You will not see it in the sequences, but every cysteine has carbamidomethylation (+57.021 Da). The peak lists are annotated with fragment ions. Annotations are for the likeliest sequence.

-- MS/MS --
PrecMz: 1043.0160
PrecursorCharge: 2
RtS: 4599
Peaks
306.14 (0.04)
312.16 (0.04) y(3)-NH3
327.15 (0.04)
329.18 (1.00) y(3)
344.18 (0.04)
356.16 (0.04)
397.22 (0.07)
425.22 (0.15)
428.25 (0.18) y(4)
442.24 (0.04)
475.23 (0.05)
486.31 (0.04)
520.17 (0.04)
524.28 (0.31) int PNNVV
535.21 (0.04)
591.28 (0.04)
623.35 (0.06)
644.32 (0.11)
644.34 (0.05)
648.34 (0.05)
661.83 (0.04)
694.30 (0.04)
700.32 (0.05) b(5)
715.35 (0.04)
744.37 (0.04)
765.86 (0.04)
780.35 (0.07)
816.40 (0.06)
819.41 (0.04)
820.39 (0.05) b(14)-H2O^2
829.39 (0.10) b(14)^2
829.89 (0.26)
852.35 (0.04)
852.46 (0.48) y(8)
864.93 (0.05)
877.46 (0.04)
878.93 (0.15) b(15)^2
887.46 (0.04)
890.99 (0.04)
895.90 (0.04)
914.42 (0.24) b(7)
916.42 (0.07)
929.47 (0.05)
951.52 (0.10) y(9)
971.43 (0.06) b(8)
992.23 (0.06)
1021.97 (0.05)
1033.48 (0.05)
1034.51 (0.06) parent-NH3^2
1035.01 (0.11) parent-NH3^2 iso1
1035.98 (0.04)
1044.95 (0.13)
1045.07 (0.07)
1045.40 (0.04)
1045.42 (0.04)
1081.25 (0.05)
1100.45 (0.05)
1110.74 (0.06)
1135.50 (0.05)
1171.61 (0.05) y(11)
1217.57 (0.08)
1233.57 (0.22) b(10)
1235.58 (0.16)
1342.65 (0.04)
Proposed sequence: WHQTFDVGYVPNNVVPNV
Confidence: 90%
Chemical formula: C97H137N25O27 | Matched intensity: 53% | Bond coverage: 7 of 17 | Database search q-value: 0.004 | Measured neutral mass: 2084.017 Da | Specificity: one end was not made by the enzyme

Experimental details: The analysed material came from Adineta vaga. Sample conditions: material: whole animal soluble protein extract. The proteins were cleaved with trypsin. MS/MS acquired on timsTOF Pro.